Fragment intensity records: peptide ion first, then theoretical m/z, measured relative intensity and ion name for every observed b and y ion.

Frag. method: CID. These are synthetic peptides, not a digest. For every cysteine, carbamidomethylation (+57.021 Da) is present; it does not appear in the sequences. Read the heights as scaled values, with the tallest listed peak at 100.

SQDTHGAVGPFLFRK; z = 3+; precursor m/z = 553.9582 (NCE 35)
216.10 8 = b_2
225.64 1 = y_3^2
282.19 2 = y_4^2
285.12 1 = b_5^2
303.21 3 = y_2
331.12 4 = b_3
349.15 2 = b_7^2
355.72 2 = y_5^2
427.19 3 = b_9^2
432.76 33 = y_7^2
450.28 18 = y_3
475.72 6 = b_10^2
482.29 16 = y_8^2
517.81 9 = y_9^2
546.32 21 = y_10^2
549.25 1 = b_11^2
563.37 16 = y_4
569.23 4 = b_5
614.85 22 = y_11^2
626.25 5 = b_6
665.37 27 = y_12^2
679.33 5 = b_13^2
697.29 9 = b_7
710.43 16 = y_5
722.89 100 = y_13^2
757.38 11 = b_14^2
786.92 2 = y_14^2
796.36 15 = b_8
807.49 10 = y_6
853.38 14 = b_9
864.51 14 = y_7
950.43 1 = b_10
963.58 2 = y_8
1034.61 1 = y_9
1091.64 2 = y_10
1097.50 1 = b_11
1210.59 1 = b_12
1357.65 1 = b_13

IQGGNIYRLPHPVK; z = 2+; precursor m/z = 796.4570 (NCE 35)
242.15 2 = b_2
246.18 1 = y_2
299.17 1 = b_3
343.23 37 = y_3
356.19 1 = b_4
451.75 1 = b_8^2
470.24 2 = b_5
480.29 4 = y_4
505.30 2 = y_8^2
508.29 1 = b_9^2
556.81 3 = b_10^2
577.35 14 = y_5
583.32 8 = b_6
625.34 35 = b_11^2
647.37 4 = y_11^2
673.87 22 = b_12^2
675.89 10 = y_12^2
690.43 8 = y_6
723.40 75 = b_13^2
739.91 9 = y_13^2
746.38 7 = b_7
846.53 9 = y_7
902.48 12 = b_8
1009.59 18 = y_8
1015.57 28 = b_9
1112.62 8 = b_10
1122.68 3 = y_9
1236.72 2 = y_10
1249.68 100 = b_11
1293.74 1 = y_11
1346.73 1 = b_12
1350.76 11 = y_12
1445.80 2 = b_13
1478.82 1 = y_13

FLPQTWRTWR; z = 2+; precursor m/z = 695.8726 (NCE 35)
261.16 2 = b_2
358.21 1 = b_3
361.20 4 = y_2
402.72 2 = y_5^2
453.24 2 = y_6^2
462.25 8 = y_3
465.25 1 = b_7^2
486.27 1 = b_4
517.27 2 = y_7^2
565.80 100 = y_8^2
587.32 2 = b_5
618.35 4 = y_4
622.34 9 = y_9^2
773.40 1 = b_6
804.43 2 = y_5
905.47 2 = y_6
929.50 7 = b_7
1030.55 4 = b_8
1033.53 1 = y_7
1130.59 8 = y_8
1216.63 13 = b_9
1243.67 1 = y_9

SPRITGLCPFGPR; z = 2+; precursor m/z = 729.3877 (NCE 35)
272.17 5 = y_2
329.19 12 = y_3
341.19 32 = b_3
363.22 4 = b_7^2
367.18 12 = y_6^2
443.23 8 = b_8^2
452.23 76 = y_8^2
454.28 48 = b_4
476.26 5 = y_4
555.32 45 = b_5
559.29 16 = y_10^2
565.29 18 = b_10^2
573.31 90 = y_5
593.81 61 = b_11^2
612.35 36 = b_6
637.35 100 = y_11^2
642.33 71 = b_12^2
885.46 50 = b_8
903.45 42 = y_8
982.51 11 = b_9
1004.50 71 = y_9
1117.58 65 = y_10
1129.58 20 = b_10
1186.60 50 = b_11
1273.68 3 = y_11
1283.66 38 = b_12

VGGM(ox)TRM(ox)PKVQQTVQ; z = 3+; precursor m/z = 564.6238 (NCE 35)
214.12 1 = b_3
246.14 16 = y_2
347.19 3 = y_3
361.15 1 = b_4
383.17 1 = b_7^2
462.20 1 = b_5
464.27 1 = y_8^2
475.25 3 = y_4
495.75 4 = b_9^2
537.78 5 = y_9^2
545.28 6 = b_10^2
603.31 2 = y_5
609.31 11 = b_11^2
615.83 1 = y_10^2
618.30 2 = b_6
666.36 2 = y_11^2
673.34 35 = b_12^2
702.38 4 = y_6
723.86 100 = b_13^2
739.88 1 = y_12^2
765.34 32 = b_7
768.39 4 = y_13^2
773.40 28 = b_14^2
796.90 7 = y_14^2
830.47 1 = y_7
862.39 1 = b_8
927.53 1 = y_8
990.49 1 = b_9
1074.56 1 = y_9
1089.55 1 = b_10
1217.61 1 = b_11

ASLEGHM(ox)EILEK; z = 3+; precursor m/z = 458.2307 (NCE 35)
147.11 1 = y_1
159.08 6 = b_2
195.12 1 = y_3^2
272.16 1 = b_3
276.16 1 = y_2
298.15 1 = b_6^2
316.19 1 = y_5^2
371.66 1 = b_7^2
389.24 1 = y_3
389.70 1 = y_6^2
401.20 2 = b_4
436.18 1 = b_8^2
486.74 16 = y_8^2
492.73 1 = b_9^2
502.32 1 = y_4
549.27 2 = b_10^2
551.27 26 = y_9^2
595.28 1 = b_6
607.81 100 = y_10^2
631.37 1 = y_5
651.32 21 = y_11^2
742.32 1 = b_7
778.40 1 = y_6
871.36 1 = b_8
915.46 1 = y_7
972.48 1 = y_8
984.45 1 = b_9
1097.53 1 = b_10

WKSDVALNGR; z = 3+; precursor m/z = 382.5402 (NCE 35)
158.09 5 = b_2^2
173.60 3 = y_3^2
175.12 3 = y_1
230.14 29 = y_4^2
232.14 11 = y_2
259.12 2 = b_4^2
265.66 38 = y_5^2
308.66 22 = b_5^2
315.18 3 = b_2
315.19 3 = y_6^2
344.18 87 = b_6^2
346.18 89 = y_3
400.72 63 = b_7^2
402.21 2 = b_3
416.22 1 = y_8^2
457.74 7 = b_8^2
459.27 100 = y_4
480.27 7 = y_9^2
486.25 5 = b_9^2
517.24 7 = b_4
530.30 21 = y_5
616.31 29 = b_5
629.37 1 = y_6
687.35 28 = b_6
800.43 2 = b_7

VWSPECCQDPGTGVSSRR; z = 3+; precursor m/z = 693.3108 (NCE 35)
253.15 1 = y_4^2
286.15 9 = b_2
331.19 1 = y_6^2
331.22 1 = y_2
373.19 5 = b_3
410.23 1 = y_8^2
418.25 1 = y_3
458.75 17 = y_9^2
470.24 1 = b_4
505.28 1 = y_4
516.27 1 = y_10^2
580.29 2 = y_11^2
604.35 1 = y_5
660.31 7 = y_12^2
661.37 3 = y_6
740.33 6 = y_13^2
759.31 1 = b_6
762.42 1 = y_7
804.85 1 = y_14^2
819.44 1 = y_8
853.37 46 = y_15^2
896.89 100 = y_16^2
916.50 5 = y_9
919.34 1 = b_7
989.93 4 = y_17^2
1031.52 1 = y_10
1047.40 1 = b_8
1159.58 1 = y_11
1162.43 2 = b_9
1417.55 1 = b_12

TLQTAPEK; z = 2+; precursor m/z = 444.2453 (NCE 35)
147.11 10 = y_1
215.14 45 = b_2
273.15 10 = y_5^2
276.16 11 = y_2
337.18 29 = y_6^2
343.20 22 = b_3
373.21 25 = y_3
393.72 19 = y_7^2
515.28 15 = b_5
545.29 46 = y_5
612.34 4 = b_6
673.35 100 = y_6
741.38 4 = b_7
786.44 4 = y_7

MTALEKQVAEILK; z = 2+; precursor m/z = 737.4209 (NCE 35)
233.10 4 = b_2
260.20 26 = y_2
304.13 15 = b_3
373.28 27 = y_3
417.22 13 = b_4
451.24 3 = b_8^2
464.79 10 = y_8^2
486.76 5 = b_9^2
502.32 34 = y_4
529.32 10 = y_9^2
546.26 19 = b_5
551.28 19 = b_10^2
573.36 46 = y_5
585.86 33 = y_10^2
607.83 17 = b_11^2
621.38 82 = y_11^2
664.37 12 = b_12^2
672.43 73 = y_6
674.35 17 = b_6
800.49 65 = y_7
802.41 13 = b_7
901.48 25 = b_8
928.58 100 = y_8
972.52 24 = b_9
1057.63 71 = y_9
1101.56 54 = b_10
1170.71 23 = y_10
1214.64 55 = b_11
1241.75 19 = y_11
1327.73 39 = b_12
1342.79 4 = y_12

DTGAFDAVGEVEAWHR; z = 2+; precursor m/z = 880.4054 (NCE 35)
274.10 1 = b_3
312.18 7 = y_2
345.14 3 = b_4
492.21 6 = b_5
492.24 6 = y_8^2
498.26 12 = y_3
541.77 1 = y_9^2
569.29 18 = y_4
577.29 2 = y_10^2
607.24 5 = b_6
634.80 4 = y_11^2
678.27 11 = b_7
698.34 26 = y_5
708.34 14 = y_12^2
743.86 4 = y_13^2
772.37 11 = y_14^2
777.34 17 = b_8
793.35 1 = b_15^2
797.41 23 = y_6
822.89 43 = y_15^2
834.36 4 = b_9
926.45 12 = y_7
963.41 6 = b_10
983.47 100 = y_8
1062.47 6 = b_11
1082.54 29 = y_9
1153.57 26 = y_10
1191.52 4 = b_12
1262.55 5 = b_13
1268.60 16 = y_11
1415.67 7 = y_12
1448.63 4 = b_14
1486.71 1 = y_13
1543.73 1 = y_14
1585.69 6 = b_15

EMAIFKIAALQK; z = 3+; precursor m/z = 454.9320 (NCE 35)
138.09 1 = y_2^2
147.11 1 = y_1
230.15 5 = y_4^2
261.09 1 = b_2
265.67 11 = y_5^2
275.17 3 = y_2
322.21 3 = y_6^2
332.13 1 = b_3
360.69 1 = b_6^2
388.26 16 = y_3
417.23 1 = b_7^2
459.79 100 = y_8^2
488.27 1 = b_9^2
516.33 22 = y_9^2
530.33 69 = y_5
544.81 1 = b_10^2
551.85 23 = y_10^2
592.28 1 = b_5
608.84 1 = b_11^2
617.37 1 = y_11^2
643.41 31 = y_6
720.37 1 = b_6
771.51 1 = y_7
833.46 1 = b_7
904.50 1 = b_8
918.58 1 = y_8
975.53 1 = b_9

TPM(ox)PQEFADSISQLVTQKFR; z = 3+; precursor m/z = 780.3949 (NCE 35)
225.64 1 = y_3^2
322.19 2 = y_2
340.20 1 = y_5^2
346.14 1 = b_3
389.73 1 = y_6^2
443.20 1 = b_4
446.27 1 = y_7^2
450.28 2 = y_3
510.30 1 = y_8^2
553.82 3 = y_9^2
571.25 1 = b_5
578.34 3 = y_4
610.36 2 = y_10^2
653.88 9 = y_11^2
679.39 10 = y_5
700.30 2 = b_6
711.39 4 = y_12^2
746.91 20 = y_13^2
847.37 2 = b_7
884.97 5 = y_15^2
891.54 6 = y_7
918.40 2 = b_8
948.99 3 = y_16^2
997.52 100 = y_17^2
1009.50 1 = b_18^2
1019.60 3 = y_8
1033.43 3 = b_9
1071.04 15 = y_18^2
1083.03 10 = b_19^2
1106.63 6 = y_9
1119.56 1 = y_19^2
1120.46 2 = b_10
1219.72 1 = y_10
1233.55 1 = b_11
1306.75 1 = y_11
1320.58 1 = b_12
1421.77 1 = y_12
1448.64 1 = b_13
1492.81 1 = y_13
1639.88 1 = y_14
1660.79 1 = b_15